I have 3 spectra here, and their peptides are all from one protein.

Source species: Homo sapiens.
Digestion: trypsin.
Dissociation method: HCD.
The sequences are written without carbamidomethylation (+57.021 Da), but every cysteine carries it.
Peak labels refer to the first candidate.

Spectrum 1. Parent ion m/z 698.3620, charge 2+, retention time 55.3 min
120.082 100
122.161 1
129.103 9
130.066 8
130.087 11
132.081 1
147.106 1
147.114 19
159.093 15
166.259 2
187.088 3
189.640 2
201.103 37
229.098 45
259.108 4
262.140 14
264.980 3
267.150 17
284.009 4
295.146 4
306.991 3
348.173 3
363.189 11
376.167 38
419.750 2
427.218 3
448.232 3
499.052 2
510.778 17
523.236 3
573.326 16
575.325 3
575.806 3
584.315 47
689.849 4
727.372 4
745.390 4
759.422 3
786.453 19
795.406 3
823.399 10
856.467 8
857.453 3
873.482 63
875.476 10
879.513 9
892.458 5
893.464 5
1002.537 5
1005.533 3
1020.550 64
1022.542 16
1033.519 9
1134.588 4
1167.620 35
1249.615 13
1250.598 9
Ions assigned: 147.11: y1 +K; 262.14: y2 +D; 363.19: y3 +T; 573.33: y5 +PL; 786.45: y7 +GR; 873.48: y8 +S; 1020.55: y9 +F; 510.78: y9++; 1167.62: y10 +F; 584.32: y10++; 229.10: b1 +[+42.0106]-W; 376.17: b2 +F; 523.24: b3 +F; 823.40: b6 +SGR; 1134.59: b9 +PLT; 1249.62: b10 +D; 129.10: y1-H2O; 130.09: y1-NH3; 1002.54: y9-H2O; 575.81: y10-NH3++; 201.10: a1; 348.17: a2; 689.85: precursor-NH3++; 267.15: int. FF-CO; 295.15: int. FF; 427.22: int. PLTD; 448.23: int. FSGR; 120.08: imm. F; 159.09: imm. W
Candidate: [+42.0106]-WFFSGRPLTDK (very high)

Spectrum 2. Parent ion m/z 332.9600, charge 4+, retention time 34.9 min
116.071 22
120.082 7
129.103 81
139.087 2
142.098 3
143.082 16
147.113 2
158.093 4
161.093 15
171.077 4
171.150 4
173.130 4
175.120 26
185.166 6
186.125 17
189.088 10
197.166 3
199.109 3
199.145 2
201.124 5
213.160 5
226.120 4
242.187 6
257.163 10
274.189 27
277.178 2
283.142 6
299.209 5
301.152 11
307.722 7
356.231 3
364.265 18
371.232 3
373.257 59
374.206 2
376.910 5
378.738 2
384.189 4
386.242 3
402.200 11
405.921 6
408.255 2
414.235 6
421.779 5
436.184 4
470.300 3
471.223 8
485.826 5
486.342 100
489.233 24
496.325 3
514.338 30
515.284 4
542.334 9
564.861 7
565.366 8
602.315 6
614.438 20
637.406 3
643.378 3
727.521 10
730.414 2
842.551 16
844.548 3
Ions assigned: 175.12: y1 +R; 274.19: y2 +V; 373.26: y3 +V; 486.34: y4 +L; 614.44: y5 +K; 307.72: y5++; 727.52: y6 +L; 364.27: y6++; 842.55: y7 +D; 421.78: y7++; 485.83: y8++ +K; 514.34: y9++ +G; 564.86: y10++ +T; 376.91: y10+++; 405.92: y11+++ +S; 201.12: b2 +LS; 602.32: b6; 158.09: y1-NH3; 257.16: y2-NH3; 356.23: y3-NH3; 299.21: y5-NH3++; 173.13: a2; 161.09: int. ST-CO; 171.08: int. ST-H2O; 171.15: int. VV-CO; 185.17: int. LV-CO; 186.13: int. GK; 189.09: int. ST; 199.15: int. VV; 213.16: int. LV; 242.19: int. LK; 301.15: int. GKD; 374.21: int. STGK; 402.20: int. TGKD; 414.24: int. GKDL; 470.30: int. DLKL; 565.37: y10++ 13C
Candidate: LSTGKDLKLVVR (high)

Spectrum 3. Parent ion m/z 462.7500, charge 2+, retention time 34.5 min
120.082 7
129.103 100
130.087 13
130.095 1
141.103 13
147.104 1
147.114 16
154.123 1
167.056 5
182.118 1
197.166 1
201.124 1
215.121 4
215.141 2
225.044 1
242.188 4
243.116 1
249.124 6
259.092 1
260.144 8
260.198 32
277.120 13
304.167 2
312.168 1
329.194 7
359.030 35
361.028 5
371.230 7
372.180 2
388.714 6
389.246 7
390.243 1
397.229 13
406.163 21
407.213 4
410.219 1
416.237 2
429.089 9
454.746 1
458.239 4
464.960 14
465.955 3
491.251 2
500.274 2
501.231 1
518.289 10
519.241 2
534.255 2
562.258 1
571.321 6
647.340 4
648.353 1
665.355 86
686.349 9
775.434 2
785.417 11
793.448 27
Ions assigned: 147.11: y1 +K; 260.20: y2 +L; 389.25: y3 +E; 518.29: y4 +E; 665.36: y5 +F; 793.45: y6 +K; 397.23: y6++; 260.14: b2 +MK; 407.21: b3 +F; 129.10: y1-H2O; 130.09: y1-NH3; 242.19: y2-H2O; 371.23: y3-H2O; 500.27: y4-H2O; 647.34: y5-H2O; 775.43: y6-H2O; 388.71: y6-NH3++; 243.12: b2-NH3; 249.12: int. FE-CO; 259.09: int. EE; 277.12: int. FE; 372.18: int. EEL; 406.16: int. FEE; 534.26: int. KFEE; 120.08: imm. F
Candidate: MKFEELK (very high)

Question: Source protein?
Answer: Ubiquitin domain-containing protein 2 (UBTD2, Q8WUN7).

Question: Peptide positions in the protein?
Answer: LSTGKDLKLVVR (158-169), WFFSGRPLTDK (194-204), MKFEELK (205-211).

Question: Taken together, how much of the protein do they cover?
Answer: A total of 30 of 234 residues (13%).